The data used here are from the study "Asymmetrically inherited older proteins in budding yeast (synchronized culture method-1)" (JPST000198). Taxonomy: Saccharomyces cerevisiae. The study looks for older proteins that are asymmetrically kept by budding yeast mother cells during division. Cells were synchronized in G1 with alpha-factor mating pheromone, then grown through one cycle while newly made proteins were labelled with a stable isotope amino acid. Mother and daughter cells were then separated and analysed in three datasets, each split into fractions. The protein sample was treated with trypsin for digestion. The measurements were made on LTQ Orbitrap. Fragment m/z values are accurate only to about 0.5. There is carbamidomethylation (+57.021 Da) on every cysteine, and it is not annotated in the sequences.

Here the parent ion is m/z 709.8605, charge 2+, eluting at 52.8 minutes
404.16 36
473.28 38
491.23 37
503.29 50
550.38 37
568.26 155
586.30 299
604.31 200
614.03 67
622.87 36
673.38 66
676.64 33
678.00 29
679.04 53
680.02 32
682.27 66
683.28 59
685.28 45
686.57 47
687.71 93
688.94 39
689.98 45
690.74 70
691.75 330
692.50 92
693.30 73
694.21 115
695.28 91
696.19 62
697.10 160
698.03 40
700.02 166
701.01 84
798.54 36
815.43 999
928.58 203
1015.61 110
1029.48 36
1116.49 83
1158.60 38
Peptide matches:
1) SSQTSLPSQLENK, 99%
PTMs: none
Molecular formula: C58H99N17O24
Theoretical neutral mass: 1417.7049 Da
Precursor mass error: +1.1 ppm
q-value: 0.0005
Measured neutral mass: 1417.706 Da
Ions assigned:
b4	404.16
b5-H2O	473.28
b5	491.23
y4	503.29
b6-H2O	586.30
b6	604.31
y11++	622.87
a7	673.38
y7-NH3	798.54
y7	815.43
y8	928.58
y9	1015.61
b10	1029.48
y10	1116.49
b11	1158.60